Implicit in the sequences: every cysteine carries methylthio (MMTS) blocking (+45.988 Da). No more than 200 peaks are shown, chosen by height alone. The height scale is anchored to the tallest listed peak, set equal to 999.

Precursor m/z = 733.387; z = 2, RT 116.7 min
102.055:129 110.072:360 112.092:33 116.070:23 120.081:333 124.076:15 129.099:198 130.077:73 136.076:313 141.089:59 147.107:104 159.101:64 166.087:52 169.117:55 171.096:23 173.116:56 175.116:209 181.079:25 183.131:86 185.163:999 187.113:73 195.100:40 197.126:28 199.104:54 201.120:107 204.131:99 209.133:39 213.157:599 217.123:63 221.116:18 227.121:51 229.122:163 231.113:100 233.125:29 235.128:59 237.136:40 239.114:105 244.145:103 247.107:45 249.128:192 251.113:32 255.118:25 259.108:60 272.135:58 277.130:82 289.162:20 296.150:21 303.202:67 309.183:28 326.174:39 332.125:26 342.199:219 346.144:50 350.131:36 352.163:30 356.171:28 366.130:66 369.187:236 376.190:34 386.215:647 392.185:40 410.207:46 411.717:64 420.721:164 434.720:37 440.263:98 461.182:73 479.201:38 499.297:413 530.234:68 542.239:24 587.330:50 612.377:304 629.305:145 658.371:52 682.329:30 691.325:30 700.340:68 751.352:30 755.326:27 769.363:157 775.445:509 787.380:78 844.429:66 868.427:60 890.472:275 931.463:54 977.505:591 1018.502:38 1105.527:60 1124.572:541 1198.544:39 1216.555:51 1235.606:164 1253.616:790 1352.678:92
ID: IVEFSDYILPNR (near certain, 99%)
PTMs: none
Chemical formula: C68H104N16O20
Calculated monoisotopic mass: 1464.7613 Da
Share of listed intensity explained: 61%
Backbone bonds with an ion: 11 of 11
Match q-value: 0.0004
Stretches of unproven order: none
Assignments:
102.055  E immonium
120.081  F immonium
136.076  Y immonium
175.116  y1+
185.163  a2+
213.157  b2+
272.135  y2-NH3+
289.162  y2+
332.125  int FSD-H2O
342.199  b3+
350.131  int FSD
366.130  int SDY
369.187  y3-NH3+
386.215  y3+
499.297  y4+
612.377  y5+
691.325  b6+
775.445  y6+
890.472  y7+
977.505  y8+
1124.572  y9+
1235.606  y10-H2O+
1253.616  y10+
1352.678  y11+

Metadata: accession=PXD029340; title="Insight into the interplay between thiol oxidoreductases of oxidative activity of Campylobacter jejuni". Organism: Campylobacter jejuni subsp. jejuni 81116. Sample conditions: strain: 81116; genome: CP000814; material: cells; extract: periplasmic proteins (osmotic shock, TCA precipitation); medium: BHI with 5% fetal bovine serum; time: 16-18 h; setting: microaerobic, 37 °C. The digesting enzyme was trypsin. Measurements were performed with Q Exactive as the instrument.